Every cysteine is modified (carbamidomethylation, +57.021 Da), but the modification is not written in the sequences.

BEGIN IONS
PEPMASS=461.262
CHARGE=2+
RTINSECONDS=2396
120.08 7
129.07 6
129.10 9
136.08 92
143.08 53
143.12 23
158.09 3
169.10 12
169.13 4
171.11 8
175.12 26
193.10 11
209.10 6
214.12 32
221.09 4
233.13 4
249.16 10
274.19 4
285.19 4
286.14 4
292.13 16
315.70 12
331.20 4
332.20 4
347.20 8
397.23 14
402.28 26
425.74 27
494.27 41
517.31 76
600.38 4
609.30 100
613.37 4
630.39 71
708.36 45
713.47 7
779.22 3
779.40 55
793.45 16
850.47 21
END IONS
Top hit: AGYIDKVR
Match probability: 99%
Modified residues: none
Chemical formula: C41H68N12O12
Backbone bonds with an ion: 7 of 7
Organism: Homo sapiens
Specificity: one end was not made by the enzyme
Assignments:
Y immonium 136.08
y4 517.31
y5 630.39
y7 2+ 425.74
y3 402.28
y1 175.12
y7 850.47
b3 292.13
y6 793.45
y6 2+ 397.23
y5 2+ 315.70
int(GY-CO) 193.10
b2 129.07
int(GY) 221.09
y5-NH3 613.37
y2 274.19
y1-NH3 158.09

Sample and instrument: The sample material stems from Homo sapiens. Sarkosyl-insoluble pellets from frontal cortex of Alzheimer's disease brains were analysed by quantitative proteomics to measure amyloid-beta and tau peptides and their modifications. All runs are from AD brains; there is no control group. The digesting enzyme was trypsin. Instrument used: Orbitrap Eclipse. Fragmentation used: HCD.